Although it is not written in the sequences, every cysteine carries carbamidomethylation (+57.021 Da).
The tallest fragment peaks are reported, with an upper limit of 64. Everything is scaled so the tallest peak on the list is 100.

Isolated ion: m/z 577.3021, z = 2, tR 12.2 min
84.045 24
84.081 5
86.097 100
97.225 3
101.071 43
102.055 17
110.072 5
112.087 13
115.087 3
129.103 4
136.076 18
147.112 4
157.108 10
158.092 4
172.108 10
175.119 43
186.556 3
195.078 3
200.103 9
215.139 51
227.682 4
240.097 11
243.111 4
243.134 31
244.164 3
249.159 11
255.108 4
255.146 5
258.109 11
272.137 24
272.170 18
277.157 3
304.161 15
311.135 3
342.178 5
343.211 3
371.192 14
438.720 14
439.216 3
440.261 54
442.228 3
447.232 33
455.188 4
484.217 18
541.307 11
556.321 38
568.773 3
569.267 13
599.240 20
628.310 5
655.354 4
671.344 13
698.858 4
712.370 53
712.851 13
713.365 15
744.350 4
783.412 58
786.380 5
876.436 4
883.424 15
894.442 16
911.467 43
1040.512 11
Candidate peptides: {"IEQAGNTPAPR": 0.99}
PTMs: none
Calculated monoisotopic mass: 1152.5887 Da
Precursor mass error: +0.8 ppm
Intensity explained: 69%
Bonds covered: 10 of 10
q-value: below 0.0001
Protein match: Non-ribosomal peptide synthase (MXAN_4601, Q1D3K4)
Residues the ladder does not order: none
Ion assignments: 84.045 = immonium E-18, 86.097 = immonium L/I, 101.071 = immonium Q, 102.055 = immonium E, 112.087 = immonium R-17, 157.108 = y1-18, 158.092 = y1-17, 172.108 = int(QA-28), 175.119 = y1, 200.103 = int(QA), 215.139 = a2, 240.097 = int(EQ-18), 243.134 = b2, 255.146 = y2-17, 258.109 = int(EQ), 272.170 = y2, 343.211 = y3, 371.192 = b3, 440.261 = y4, 442.228 = b4, 447.232 = y9-18^2+, 541.307 = y5, 655.354 = y6, 712.370 = y7, 783.412 = y8, 894.442 = y9-17, 911.467 = y9, 1040.512 = y10

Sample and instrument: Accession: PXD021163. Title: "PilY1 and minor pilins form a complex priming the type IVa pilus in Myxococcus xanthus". The sample was obtained from Myxococcus xanthus DK 1622. Sample details: strain: DK1622 derivative. enzyme=trypsin. Spectra from Q Exactive.